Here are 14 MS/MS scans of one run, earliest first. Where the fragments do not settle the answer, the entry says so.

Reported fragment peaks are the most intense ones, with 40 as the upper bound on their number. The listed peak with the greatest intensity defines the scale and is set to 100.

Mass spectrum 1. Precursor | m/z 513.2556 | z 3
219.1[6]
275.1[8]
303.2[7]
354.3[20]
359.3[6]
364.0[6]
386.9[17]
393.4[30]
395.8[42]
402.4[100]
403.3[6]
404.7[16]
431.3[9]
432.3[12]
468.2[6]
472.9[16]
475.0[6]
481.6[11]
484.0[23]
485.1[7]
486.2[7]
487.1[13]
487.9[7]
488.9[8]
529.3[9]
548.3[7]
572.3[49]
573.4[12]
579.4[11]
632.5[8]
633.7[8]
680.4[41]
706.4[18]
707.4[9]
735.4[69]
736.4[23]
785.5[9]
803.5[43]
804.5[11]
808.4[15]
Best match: SRN(deam)GGVYPGTSGEKK (good)
Ions assigned:
mz,ion
548.3,y(5)
706.4,y(7)
803.5,y(8)
402.4,y(8)++
484.0,y(9)++
432.3,y(13)+++
572.3,b(6)
735.4,b(7)
632.5,b(13)++
393.4,y(8)-H2O++
475.0,y(9)-H2O++
275.1,y(2) or y(5)++
573.4,b(6) iso1
707.4,y(7) iso1
736.4,b(7) iso1
804.5,y(8) iso1

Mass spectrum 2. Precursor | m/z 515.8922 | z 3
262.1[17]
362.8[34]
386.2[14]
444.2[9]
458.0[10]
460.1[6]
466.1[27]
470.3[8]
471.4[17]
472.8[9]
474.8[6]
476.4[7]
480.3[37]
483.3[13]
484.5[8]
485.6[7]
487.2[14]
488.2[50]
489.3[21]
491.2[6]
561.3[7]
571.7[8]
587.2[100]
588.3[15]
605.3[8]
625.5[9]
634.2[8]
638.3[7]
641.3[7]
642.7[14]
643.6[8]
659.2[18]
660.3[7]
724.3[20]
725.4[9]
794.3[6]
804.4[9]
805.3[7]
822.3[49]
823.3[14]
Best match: NRDEGSYHVDE(-h2o)SR (tentative); NRDEGSYHVD(-h2o)ESR (tentative)
Positional isomers that this scan does not fully resolve.
Ions assigned, assuming the first:
mz,ion
262.1,y(2)
488.2,y(4)
587.2,y(5)
724.3,y(6)
362.8,y(6)++
444.2,y(7)++
638.3,y(11)++
386.2,b(3)
659.2,b(6)
822.3,b(7)
480.3,b(8)++
642.7,b(11)++
458.0,b(12)+++
571.7,y(10)-H2O++
471.4,b(8)-H2O++
487.2,a(4)
489.3,y(4) iso1
588.3,y(5) iso1
660.3,b(6) iso1
725.4,y(6) iso1
823.3,b(7) iso1

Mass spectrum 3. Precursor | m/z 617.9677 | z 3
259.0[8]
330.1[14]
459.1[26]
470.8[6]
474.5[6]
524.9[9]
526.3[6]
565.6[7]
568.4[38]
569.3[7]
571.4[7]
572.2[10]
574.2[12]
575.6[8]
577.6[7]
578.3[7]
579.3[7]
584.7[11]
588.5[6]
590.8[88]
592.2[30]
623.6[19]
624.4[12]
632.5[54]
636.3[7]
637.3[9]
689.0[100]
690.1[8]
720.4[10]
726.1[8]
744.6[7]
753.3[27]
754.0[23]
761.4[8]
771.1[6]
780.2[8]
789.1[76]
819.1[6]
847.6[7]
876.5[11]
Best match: QM(ox)AEIQSTAGVKPSC(pam)SK (fair)
Ions assigned:
mz,ion
592.2,y(5)
720.4,y(6)
876.5,y(8)
474.5,y(9)++
524.9,y(10)++
568.4,y(11)++
632.5,y(12)++
689.0,y(13)++
753.3,y(14)++
789.1,y(15)++
526.3,y(15)+++
575.6,y(16)+++
574.2,y(5)-H2O
744.6,y(14)-H2O++
259.0,b(2)-NH3
330.1,b(3)-NH3
459.1,b(4)-NH3
571.4,b(5)-H2O
572.2,b(5)-NH3

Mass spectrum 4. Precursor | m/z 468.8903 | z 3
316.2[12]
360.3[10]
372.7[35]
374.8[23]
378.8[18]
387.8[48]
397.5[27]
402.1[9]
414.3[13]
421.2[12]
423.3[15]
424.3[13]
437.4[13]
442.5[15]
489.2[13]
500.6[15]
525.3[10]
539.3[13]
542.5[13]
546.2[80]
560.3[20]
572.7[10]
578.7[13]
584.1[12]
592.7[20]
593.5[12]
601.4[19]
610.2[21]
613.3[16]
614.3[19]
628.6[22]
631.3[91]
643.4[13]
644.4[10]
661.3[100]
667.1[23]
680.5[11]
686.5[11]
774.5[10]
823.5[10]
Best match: GQESSAALN(deam)GEVNK (firm)
Ions assigned:
mz,ion
360.3,y(3)
661.3,y(6)
774.5,y(7)
387.8,y(7)++
423.3,y(8)++
402.1,b(4)
560.3,b(6)
631.3,b(7)
316.2,b(7)++
372.7,b(8)++
572.7,b(12)++
613.3,b(7)-H2O
489.2,b(5) or y(4)
546.2,y(5) or y(11)++

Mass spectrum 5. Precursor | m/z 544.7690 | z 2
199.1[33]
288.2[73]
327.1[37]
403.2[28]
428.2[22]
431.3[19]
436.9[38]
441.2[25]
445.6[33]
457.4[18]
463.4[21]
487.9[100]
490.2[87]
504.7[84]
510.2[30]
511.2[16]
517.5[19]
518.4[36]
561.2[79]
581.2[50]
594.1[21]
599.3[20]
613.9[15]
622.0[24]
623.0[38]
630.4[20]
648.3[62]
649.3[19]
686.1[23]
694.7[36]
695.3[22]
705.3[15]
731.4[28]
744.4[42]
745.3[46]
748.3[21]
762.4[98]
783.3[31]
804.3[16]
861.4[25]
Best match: (fo)-GLQNSASDLR (good)
Ions assigned:
mz,ion
288.2,y(2)
403.2,y(3)
490.2,y(4)
561.2,y(5)
648.3,y(6)
762.4,y(7)
445.6,y(8)++
199.1,b(2)
327.1,b(3)
441.2,b(4)
599.3,b(6)
510.2,b(5)-H2O
581.2,b(6)-H2O
783.3,b(8)-H2O
649.3,y(6) iso1

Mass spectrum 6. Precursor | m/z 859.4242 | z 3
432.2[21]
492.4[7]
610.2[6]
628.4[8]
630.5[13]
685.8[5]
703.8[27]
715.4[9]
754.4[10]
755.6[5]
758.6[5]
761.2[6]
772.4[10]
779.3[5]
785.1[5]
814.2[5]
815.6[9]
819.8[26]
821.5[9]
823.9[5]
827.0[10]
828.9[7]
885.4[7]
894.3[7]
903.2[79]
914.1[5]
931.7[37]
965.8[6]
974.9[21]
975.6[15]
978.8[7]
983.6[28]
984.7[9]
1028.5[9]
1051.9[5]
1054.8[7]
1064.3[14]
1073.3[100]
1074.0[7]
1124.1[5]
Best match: (fo)-SSGATPVSGPPPPSASSTPAGQPTAVSR (speculative); S(fo)SGATPVSGPPPPSASSTPAGQPTAVSR (speculative); SS(fo)GATPVSGPPPPSASSTPAGQPTAVSR (speculative); SSGAT(fo)PVSGPPPPSASSTPAGQPTAVSR (speculative)
Positional isomers that this scan does not fully resolve.
Ions assigned, assuming the first:
mz,ion
630.5,y(6)
758.6,y(7)
815.6,y(8)
983.6,y(10)
492.4,y(10)++
903.2,y(19)++
931.7,y(20)++
974.9,y(21)++
628.4,b(7)
715.4,b(8)
772.4,b(9)
703.8,b(16)++
754.4,b(9)-H2O
432.2,b(5) or y(4)
1064.3,b(24)-H2O++ or y(23)-H2O++
1073.3,y(23)++ or b(24)++
984.7,y(10) iso1

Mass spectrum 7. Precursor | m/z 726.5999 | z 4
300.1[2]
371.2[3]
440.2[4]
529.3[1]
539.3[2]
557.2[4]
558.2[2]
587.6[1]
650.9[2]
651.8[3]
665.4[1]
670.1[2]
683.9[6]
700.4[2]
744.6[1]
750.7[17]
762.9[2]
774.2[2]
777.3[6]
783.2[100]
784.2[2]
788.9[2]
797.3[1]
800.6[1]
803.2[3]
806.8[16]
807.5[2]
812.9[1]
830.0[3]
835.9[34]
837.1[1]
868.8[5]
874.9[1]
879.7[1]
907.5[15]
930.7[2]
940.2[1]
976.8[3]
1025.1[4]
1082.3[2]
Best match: LADVSAPSGGPPPPHSPYSGPPSRGS(ph)PVR (tentative); LADVSAPSGGPPPPHS(ph)PYSGPPSRGSPVR (speculative); LADVSAPSGGPPPPHSPYSGPPS(ph)RGSPVR (speculative); LADVSAPSGGPPPPHSPYS(ph)GPPSRGSPVR (speculative)
Positional isomers that this scan does not fully resolve.
Ions assigned, assuming the first:
mz,ion
683.9,y(19)+++
806.8,y(24)+++
835.9,y(25)+++
868.8,y(26)+++
557.2,b(6)
440.2,y(4)-H3PO4
803.2,y(25)-H3PO4+++
750.7,y(22)+++ or y(23)-H3PO4+++
783.2,b(17)++ or y(23)+++
907.5,y(27)+++ or b(19)++
558.2,b(6) iso1

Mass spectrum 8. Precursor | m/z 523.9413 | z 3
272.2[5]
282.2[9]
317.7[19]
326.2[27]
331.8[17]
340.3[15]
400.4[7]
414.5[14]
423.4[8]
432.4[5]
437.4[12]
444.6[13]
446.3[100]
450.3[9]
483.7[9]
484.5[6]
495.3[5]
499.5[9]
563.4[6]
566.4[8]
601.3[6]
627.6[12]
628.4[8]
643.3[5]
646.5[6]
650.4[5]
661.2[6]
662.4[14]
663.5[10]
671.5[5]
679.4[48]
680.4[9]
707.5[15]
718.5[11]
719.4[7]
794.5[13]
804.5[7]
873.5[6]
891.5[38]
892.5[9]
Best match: (fo)-SKHNALPSGSLQFR (tentative); SK(fo)HNALPSGSLQFR (speculative); S(fo)KHNALPSGSLQFR (speculative)
Positional isomers that this scan does not fully resolve.
Ions assigned, assuming the first:
mz,ion
450.3,y(3)
563.4,y(4)
282.2,y(4)++
650.4,y(5)
707.5,y(6)
794.5,y(7)
891.5,y(8)
446.3,y(8)++
566.4,b(5)
679.4,b(6)
340.3,b(6)++
873.5,y(8)-H2O
662.4,b(6)-NH3
423.4,b(8)-H2O++
680.4,b(6) iso1
892.5,y(8) iso1

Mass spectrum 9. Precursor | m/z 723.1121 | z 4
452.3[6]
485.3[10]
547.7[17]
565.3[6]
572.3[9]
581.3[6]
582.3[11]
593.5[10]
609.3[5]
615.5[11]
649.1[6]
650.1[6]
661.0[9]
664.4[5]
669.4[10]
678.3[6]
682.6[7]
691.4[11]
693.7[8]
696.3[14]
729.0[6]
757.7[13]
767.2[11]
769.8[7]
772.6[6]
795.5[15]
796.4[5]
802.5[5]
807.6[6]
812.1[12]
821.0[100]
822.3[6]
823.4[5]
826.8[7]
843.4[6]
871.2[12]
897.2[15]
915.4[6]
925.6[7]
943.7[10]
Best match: QLQVISSSC(cam)GSTPSASLGRGGGGSASGPGLR isolated at M+1 (good)
Ions assigned:
mz,ion
593.5,y(14)++
729.0,y(17)++
772.6,y(18)++
821.0,y(19)++
547.7,y(19)+++
871.2,y(20)++
943.7,y(22)++
582.3,b(5)
669.4,b(6)
843.4,b(8)
812.1,y(19)-H2O++
452.3,b(4)-NH3

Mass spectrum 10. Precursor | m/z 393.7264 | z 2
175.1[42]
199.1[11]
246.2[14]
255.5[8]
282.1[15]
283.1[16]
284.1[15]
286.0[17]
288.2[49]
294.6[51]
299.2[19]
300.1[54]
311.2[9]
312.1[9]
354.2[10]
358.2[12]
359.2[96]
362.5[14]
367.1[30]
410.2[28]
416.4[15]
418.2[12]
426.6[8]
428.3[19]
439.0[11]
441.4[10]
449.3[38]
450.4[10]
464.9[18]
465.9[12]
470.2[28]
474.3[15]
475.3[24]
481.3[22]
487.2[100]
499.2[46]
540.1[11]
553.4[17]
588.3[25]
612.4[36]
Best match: (fo)-GLTQALR (good)
Ions assigned:
mz,ion
175.1,y(1)
288.2,y(2)
359.2,y(3)
487.2,y(4)
588.3,y(5)
294.6,y(5)++
199.1,b(2)
300.1,b(3)
499.2,b(5)
612.4,b(6)
282.1,b(3)-H2O
410.2,b(4)-H2O
481.3,b(5)-H2O

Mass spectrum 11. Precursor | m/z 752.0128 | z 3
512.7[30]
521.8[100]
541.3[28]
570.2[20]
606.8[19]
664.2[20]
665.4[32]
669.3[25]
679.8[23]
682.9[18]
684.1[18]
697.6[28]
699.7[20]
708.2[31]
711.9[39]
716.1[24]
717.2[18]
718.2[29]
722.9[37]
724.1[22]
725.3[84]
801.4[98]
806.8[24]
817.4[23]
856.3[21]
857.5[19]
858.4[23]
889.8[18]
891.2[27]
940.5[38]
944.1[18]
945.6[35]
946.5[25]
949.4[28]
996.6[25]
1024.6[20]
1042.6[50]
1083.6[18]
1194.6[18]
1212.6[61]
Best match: AN(deam)GLPSGPETASEPGSPYPDGPR (good)
Ions assigned:
mz,ion
801.4,y(7)
945.6,y(9)
1042.6,y(10)
521.8,y(10)++
665.4,y(13)++
716.1,y(14)++
949.4,y(19)++
996.6,b(11)
1083.6,b(12)
1212.6,b(13)
606.8,b(13)++
684.1,b(15)++
1024.6,y(10)-H2O
1194.6,b(13)-H2O
541.3,y(5) or b(6)
946.5,y(9) iso1

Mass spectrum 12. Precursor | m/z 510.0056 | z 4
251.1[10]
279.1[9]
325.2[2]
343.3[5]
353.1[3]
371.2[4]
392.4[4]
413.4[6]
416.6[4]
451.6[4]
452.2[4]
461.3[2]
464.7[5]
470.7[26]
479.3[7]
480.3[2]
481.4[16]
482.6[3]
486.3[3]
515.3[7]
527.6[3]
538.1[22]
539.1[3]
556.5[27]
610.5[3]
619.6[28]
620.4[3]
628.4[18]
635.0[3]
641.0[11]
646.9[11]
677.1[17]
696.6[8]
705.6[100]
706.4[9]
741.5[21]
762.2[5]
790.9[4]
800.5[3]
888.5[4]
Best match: VD(-h2o)SSSGLGDYLELHIHQGK (speculative); VDSS(-h2o)SGLGDYLELHIHQGK (speculative); VDS(-h2o)SSGLGDYLELHIHQGK (speculative); VDSSS(-h2o)GLGDYLELHIHQGK (speculative)
Positional isomers that this scan does not fully resolve.
Ions assigned, assuming the first:
mz,ion
481.4,y(8)++
538.1,y(9)++
619.6,y(10)++
677.1,y(11)++
705.6,y(12)++
470.7,y(12)+++
762.2,y(13)++
556.5,y(15)+++
646.9,y(18)+++
371.2,b(4)
515.3,b(6)
628.4,b(7)
800.5,b(9)

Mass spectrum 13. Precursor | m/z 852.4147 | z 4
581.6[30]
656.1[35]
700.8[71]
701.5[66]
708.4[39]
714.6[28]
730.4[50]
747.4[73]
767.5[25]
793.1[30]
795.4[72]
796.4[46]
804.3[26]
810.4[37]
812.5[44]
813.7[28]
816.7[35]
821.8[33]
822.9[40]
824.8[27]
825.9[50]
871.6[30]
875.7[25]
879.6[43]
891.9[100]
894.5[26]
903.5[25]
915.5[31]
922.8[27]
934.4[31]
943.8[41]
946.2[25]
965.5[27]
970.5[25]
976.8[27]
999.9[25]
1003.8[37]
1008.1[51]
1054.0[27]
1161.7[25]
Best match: AGNLYDISEDNSLQELDQPAAPVAVSSNASTTK isolated at M+1 (tentative); AGNLYDISEDNSLQELDQ(deam)PAAPVAVSSNASTTK (speculative); AGNLYDISEDN(deam)SLQELDQPAAPVAVSSNASTTK (speculative)
Deamidation and a 13C precursor both add about 1 Da.
Ions assigned, assuming the first:
mz,ion
708.4,y(7)
795.4,y(8)
894.5,y(9)
965.5,y(10)
1161.7,y(12)
822.9,y(17)++
943.8,y(19)++
747.4,b(7)
1003.8,b(18)++
796.4,y(8) iso1

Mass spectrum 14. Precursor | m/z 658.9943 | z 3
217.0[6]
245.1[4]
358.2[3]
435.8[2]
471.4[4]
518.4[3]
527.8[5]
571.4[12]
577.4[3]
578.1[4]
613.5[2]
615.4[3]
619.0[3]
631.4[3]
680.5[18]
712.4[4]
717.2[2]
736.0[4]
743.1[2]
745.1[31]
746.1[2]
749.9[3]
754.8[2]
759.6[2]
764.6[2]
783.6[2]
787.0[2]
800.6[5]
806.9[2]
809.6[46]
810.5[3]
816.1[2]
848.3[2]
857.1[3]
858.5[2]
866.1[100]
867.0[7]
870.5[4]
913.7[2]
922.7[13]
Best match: MLLEEAFSLASAGHAGQSR (firm)
Ions assigned:
mz,ion
518.4,y(5)
712.4,y(7)
870.5,y(9)
471.4,y(10)++
527.8,y(11)++
571.4,y(12)++
680.5,y(14)++
745.1,y(15)++
809.6,y(16)++
866.1,y(17)++
922.7,y(18)++
358.2,b(3)

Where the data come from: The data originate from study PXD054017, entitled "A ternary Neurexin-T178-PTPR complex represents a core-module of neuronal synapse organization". Organisms in this study: Mus musculus and Rattus norvegicus. The proteins were cleaved with trypsin. Fragmentation used: CID. Fragments were measured at unit resolution, so match them within 0.5 m/z.